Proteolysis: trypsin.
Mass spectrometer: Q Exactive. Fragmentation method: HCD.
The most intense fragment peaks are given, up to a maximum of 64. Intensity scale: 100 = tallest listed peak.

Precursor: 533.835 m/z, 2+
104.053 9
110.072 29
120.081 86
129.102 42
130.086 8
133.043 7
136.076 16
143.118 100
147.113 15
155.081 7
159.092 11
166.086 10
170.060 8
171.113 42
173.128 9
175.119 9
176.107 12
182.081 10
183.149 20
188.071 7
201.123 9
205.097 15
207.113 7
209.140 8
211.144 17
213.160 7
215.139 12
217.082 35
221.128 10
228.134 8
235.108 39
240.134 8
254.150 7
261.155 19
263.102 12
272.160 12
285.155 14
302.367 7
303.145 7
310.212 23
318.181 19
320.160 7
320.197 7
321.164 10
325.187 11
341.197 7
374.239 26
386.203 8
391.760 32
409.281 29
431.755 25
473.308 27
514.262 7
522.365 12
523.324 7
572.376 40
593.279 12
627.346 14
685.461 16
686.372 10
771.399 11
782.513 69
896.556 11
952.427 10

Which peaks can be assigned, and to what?
147.113 -> y1 | 261.155 -> y2 | 374.239 -> y3 | 473.308 -> y4 | 572.376 -> y5 | 685.461 -> y6 | 782.513 -> y7 | 391.760 -> y7²⁺ | 896.556 -> y8 | 171.113 -> b2 | 285.155 -> b3 | 129.102 -> y1-H2O | 130.086 -> y1-NH3 | 143.118 -> a2 | 310.212 -> internal PIV | 325.187 -> internal LNP | 409.281 -> internal PIVV | 522.365 -> internal PIVVI

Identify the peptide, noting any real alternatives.
  GLNPIVVINK - 99%

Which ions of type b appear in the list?
b2 and b3.

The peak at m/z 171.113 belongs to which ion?
m/z: 171.113 | Ion: b2 | Description: the first 2 residues (GL), charge 1+

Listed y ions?
y1, y2, y3, y4, y5, y6, y7 and y8.

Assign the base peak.
m/z 143.118 is due to a2, that is, the first 2 residues (GL), charge 1+, minus CO.